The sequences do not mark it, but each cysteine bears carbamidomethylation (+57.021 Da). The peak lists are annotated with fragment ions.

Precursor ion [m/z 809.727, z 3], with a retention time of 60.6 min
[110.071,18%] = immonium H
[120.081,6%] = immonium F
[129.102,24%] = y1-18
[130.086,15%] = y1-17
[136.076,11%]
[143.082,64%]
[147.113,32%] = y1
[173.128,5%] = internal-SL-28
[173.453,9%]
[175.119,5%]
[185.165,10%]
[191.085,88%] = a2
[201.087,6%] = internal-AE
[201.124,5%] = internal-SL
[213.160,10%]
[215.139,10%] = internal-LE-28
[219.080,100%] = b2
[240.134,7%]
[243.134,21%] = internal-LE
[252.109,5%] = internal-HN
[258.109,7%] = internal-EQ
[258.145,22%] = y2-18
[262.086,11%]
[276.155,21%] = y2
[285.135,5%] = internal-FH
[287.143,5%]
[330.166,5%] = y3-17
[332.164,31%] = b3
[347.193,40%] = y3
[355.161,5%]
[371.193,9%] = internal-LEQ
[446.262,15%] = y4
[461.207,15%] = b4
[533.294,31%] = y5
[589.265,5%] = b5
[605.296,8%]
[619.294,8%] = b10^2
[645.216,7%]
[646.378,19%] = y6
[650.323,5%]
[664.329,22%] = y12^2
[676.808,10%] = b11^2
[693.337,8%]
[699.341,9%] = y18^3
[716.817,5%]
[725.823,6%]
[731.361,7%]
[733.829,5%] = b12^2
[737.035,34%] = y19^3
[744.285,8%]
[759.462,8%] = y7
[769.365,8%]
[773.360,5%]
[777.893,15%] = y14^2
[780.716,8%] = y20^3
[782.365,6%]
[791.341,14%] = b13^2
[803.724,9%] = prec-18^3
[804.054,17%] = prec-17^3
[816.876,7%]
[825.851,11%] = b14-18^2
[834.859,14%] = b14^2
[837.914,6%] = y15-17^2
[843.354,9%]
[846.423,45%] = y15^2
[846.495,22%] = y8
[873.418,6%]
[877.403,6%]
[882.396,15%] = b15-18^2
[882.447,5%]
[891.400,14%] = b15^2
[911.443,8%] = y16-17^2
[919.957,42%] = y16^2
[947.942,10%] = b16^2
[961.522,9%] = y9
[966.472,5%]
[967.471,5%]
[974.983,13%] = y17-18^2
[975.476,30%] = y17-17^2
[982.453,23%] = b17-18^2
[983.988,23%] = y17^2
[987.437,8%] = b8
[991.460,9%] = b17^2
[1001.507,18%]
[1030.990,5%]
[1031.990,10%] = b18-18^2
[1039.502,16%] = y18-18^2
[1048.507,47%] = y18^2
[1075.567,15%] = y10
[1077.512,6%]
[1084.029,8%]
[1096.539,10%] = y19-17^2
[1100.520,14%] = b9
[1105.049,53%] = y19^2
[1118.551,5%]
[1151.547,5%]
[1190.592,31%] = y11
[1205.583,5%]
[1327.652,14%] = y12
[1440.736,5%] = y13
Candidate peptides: {"SMLEQFHNLHDNDSLLSVAEK": 0.99}
PTMs: none
Elemental formula: C104H163N29O36S
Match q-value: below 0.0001
Source protein: Glycosyltransferase (SMUL_2555, A0AA86E3G5)
Residues: 108-128
Taxon: Sulfurospirillum multivorans
Stretches of unproven order: none

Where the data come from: Species listed for the study: Sulfurospirillum multivorans and Sulfurospirillum cavolei NBRC 109482. Experimental condition: material: cells; extract: crude extract, short SDS gel cleanup. Digestion of the proteins employed trypsin. Note that the data were acquired on Orbitrap Fusion with HCD fragmentation.